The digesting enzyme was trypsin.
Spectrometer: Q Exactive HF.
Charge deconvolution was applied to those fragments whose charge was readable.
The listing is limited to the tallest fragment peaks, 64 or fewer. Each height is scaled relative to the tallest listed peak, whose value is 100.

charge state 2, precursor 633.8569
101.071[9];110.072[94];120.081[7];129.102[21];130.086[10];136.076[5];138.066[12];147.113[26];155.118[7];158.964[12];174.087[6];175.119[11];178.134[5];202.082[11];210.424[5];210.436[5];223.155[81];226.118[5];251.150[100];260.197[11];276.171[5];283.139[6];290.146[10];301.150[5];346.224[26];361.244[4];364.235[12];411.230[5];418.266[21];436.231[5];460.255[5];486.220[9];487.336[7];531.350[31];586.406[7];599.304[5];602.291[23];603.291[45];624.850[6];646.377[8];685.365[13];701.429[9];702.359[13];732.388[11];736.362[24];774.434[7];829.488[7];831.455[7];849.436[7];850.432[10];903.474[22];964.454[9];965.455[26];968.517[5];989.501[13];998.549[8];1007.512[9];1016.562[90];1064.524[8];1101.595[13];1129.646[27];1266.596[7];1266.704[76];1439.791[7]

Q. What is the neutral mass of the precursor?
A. 1265.699 Da = 2 × (m/z − 1.00728).

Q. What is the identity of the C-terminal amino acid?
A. K (lysine).

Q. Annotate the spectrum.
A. 147.113: y1; 260.197: y2; 361.244: y3; 418.266: y4; 531.350: y5; 646.377: y6; 774.434: y7; 903.474: y8; 1016.562: y9; 1129.646: y10; 251.150: b2; 364.235: b3; 736.362: b6; 1007.512: b9; 129.102: y1-H2O; 130.086: y1-NH3; 998.549: y9-H2O; 346.224: b3-H2O; 989.501: b9-H2O; 223.155: a2; 624.850: prec-H2O++; 1266.704: prec; 486.220: internal LEQD; 101.071: immonium Q; 110.072: immonium H

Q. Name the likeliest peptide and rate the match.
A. {"HLLEQDIGTLK": "99%"}

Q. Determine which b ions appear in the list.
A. b2, b3, b6 and b9.

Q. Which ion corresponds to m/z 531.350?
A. What appears at m/z 531.350 is y5, namely the last 5 residues (IGTLK), charge 1+.

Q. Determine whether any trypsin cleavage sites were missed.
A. No site was missed.

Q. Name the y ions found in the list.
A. y1, y2, y3, y4, y5, y6, y7, y8, y9 and y10.